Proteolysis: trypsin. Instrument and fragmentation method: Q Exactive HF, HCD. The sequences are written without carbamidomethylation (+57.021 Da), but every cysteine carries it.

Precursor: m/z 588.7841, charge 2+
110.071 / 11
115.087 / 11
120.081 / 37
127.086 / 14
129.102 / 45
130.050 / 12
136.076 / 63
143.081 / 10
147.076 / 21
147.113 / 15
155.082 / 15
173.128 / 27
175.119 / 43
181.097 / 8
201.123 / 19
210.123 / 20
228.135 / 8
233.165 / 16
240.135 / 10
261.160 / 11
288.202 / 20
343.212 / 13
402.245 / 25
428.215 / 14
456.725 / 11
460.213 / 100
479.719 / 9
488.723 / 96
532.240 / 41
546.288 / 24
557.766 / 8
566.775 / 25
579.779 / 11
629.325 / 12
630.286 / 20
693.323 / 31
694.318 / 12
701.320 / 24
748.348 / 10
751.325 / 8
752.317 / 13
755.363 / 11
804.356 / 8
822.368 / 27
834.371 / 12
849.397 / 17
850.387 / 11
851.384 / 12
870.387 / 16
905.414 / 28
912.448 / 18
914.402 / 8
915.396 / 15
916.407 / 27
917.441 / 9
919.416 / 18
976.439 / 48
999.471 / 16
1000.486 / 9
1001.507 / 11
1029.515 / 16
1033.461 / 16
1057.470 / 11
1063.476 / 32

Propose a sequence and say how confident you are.
LSGPEM(+15.99)EELR - 99%

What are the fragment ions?
460.213 y7^2+; 488.723 y8^2+; 976.439 y8; 175.119 y1; 532.240 y9^2+; 1063.476 y9; 693.323 y5; 822.368 y6; 173.128 a2; 546.288 y4; 288.202 y2; 201.123 b2; 912.448 y8-CH4SO; 919.416 y7; 999.471 y9-CH4SO; 155.082 int(GP); 428.215 y7-CH4SO^2+; 127.086 int(GP-CO); 629.325 y5-CH4SO; 456.725 y8-CH4SO^2+; 579.779 precursor-H2O^2+; 240.135 b3-H2O; 479.719 y8-H2O^2+; 804.356 y6-H2O

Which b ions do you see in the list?
b2.

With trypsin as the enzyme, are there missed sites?
No, none.

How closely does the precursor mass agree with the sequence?
Since the calculated m/z is 588.7819, the error works out to +3.7 ppm.